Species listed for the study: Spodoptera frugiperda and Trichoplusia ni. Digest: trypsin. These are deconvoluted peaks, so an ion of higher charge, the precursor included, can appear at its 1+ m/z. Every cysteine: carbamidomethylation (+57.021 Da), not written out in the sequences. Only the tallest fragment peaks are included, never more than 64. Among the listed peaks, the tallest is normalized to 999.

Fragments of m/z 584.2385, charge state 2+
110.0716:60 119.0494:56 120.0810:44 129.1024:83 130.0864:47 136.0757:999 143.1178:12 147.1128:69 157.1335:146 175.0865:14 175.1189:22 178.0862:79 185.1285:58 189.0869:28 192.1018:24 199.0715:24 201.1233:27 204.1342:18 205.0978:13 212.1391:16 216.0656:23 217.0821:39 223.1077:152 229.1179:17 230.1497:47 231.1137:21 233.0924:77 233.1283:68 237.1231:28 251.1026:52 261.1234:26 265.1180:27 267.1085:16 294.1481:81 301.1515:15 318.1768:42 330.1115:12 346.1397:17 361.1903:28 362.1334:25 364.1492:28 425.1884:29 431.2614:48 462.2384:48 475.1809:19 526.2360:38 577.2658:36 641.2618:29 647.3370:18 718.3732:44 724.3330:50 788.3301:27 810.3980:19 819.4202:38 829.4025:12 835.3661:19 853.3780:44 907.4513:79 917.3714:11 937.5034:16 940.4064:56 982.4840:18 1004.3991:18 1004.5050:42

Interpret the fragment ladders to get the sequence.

For the precursor at m/z 584.2385 in charge state 2+, the neutral mass is 1166.462 Da.

Series: y; read from: C-terminus; start: water plus a proton (19.018):
y1 147.1128: +128.0950 = K
y2 294.1481: +147.0353 = M(+15.99)
y3 425.1884: +131.0403 = M
y4 526.2360: +101.0476 = T
y5 641.2618: +115.0258 = D
y6 788.3301: +147.0683 = F
y7 917.3714: +129.0413 = E
y8 1004.3991: +87.0277 = S
Final y -> MH+: 163.07 = Y

This spectrum was matched to YSEFDTMM[Oxidation]K, which has a computed mass of 1166.462 Da.

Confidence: highly likely
What each peak is: 120.0810 (F immonium), 129.1024 (y1-H2O), 130.0864 (y1-NH3), 136.0757 (Y immonium), 147.1128 (y1), 189.0869 (SE-CO internal), 199.0715 (SE-H2O internal), 217.0821 (SE internal), 223.1077 (a2), 230.1497 (y2-CH4SO), 233.0924 (b2-H2O), 251.1026 (b2), 294.1481 (y2), 346.1397 (SEF-H2O internal), 361.1903 (y3-CH4SO), 362.1334 (b3-H2O), 364.1492 (SEF internal), 425.1884 (y3), 462.2384 (y4-CH4SO), 526.2360 (y4), 577.2658 (y5-CH4SO), 641.2618 (y5), 724.3330 (y6-CH4SO), 788.3301 (y6), 853.3780 (y7-CH4SO), 917.3714 (y7), 940.4064 (y8-CH4SO), 1004.3991 (y8)